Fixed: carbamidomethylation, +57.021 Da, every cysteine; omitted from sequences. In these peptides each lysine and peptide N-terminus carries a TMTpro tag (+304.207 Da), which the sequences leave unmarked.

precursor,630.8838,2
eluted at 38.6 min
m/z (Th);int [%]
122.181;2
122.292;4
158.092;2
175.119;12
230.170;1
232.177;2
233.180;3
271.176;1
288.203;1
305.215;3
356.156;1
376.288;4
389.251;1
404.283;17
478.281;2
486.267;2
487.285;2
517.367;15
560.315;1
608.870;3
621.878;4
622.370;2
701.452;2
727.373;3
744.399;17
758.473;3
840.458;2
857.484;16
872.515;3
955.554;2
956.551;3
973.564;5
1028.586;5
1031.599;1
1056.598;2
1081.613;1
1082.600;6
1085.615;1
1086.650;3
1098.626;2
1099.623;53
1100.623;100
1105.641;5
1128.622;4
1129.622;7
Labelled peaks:
158.092 y1-NH3
175.119 y1
271.176 y2-NH3
288.203 y2
305.215 tag ion
356.156 PSGN internal
376.288 a1
389.251 y3
404.283 b1
486.267 y4-NH3
517.367 b2
560.315 y5
621.878 parent-H2O^2
622.370 parent-NH3^2
701.452 b4
727.373 y7-NH3
744.399 y7
758.473 b5
840.458 y8-NH3
857.484 y8
872.515 b6
955.554 b7-H2O
973.564 b7
1086.650 b8
Sequences that fit:
1. VLPSGNTLR | very high
Modified residues: only the fixed ones
Formula: C49[13C]7H98N14[15N]2O16
Matched intensity: 37%
Bonds covered: 7 of 8
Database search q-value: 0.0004
Protein match: Protein furry homolog (Fry, E9Q8I9)
Species: Mus musculus
Precursor neutral mass: 1259.753 Da

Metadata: Organism of origin: Mus musculus. Streptavidin bead enrichment of biotinylated proteins, on-bead trypsin digestion, TMTpro labelling, pooling, high-pH reversed-phase fractionation (6 or 12 fractions); nanoLC on Accucore C18 with FAIMS on Orbitrap Exploris 480 or Ascend, HCD MS2. Experimental condition: extract: streptavidin-enriched biotinylated proteins; fraction: fraction 9. Digest: trypsin. The technique used to fragment the peptides was HCD.